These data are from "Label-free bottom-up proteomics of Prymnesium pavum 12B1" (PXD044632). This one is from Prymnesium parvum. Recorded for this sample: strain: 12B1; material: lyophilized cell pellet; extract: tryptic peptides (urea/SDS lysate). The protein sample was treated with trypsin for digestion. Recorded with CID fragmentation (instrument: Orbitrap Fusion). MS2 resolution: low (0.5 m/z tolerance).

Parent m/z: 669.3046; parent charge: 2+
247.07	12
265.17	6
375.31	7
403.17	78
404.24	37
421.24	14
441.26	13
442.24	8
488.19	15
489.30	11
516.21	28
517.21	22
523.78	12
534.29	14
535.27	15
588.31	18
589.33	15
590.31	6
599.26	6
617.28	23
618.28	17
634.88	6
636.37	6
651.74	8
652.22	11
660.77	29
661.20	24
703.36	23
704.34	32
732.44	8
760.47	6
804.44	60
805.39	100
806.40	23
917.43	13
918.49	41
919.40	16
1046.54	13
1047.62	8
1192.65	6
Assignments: 441.26 y3; 588.31 y4; 703.36 y5; 804.44 y6; 917.43 y7; 421.24 b3; 534.29 b4; 403.17 b3-H2O; 516.21 b4-H2O; 617.28 b5-H2O; 732.44 b6-H2O; 265.17 a2
Suggested sequence: EYQITDFFM(ox)K (0.99)
Molecular formula: C62H88N12O19S | Cleavages seen: 5 of 9 | Protein: Small ribosomal subunit protein uS5 (AB1Y20_004069, A0AB34J8R8) | Protein positions: 78-87 | Precursor neutral mass: 1336.595 Da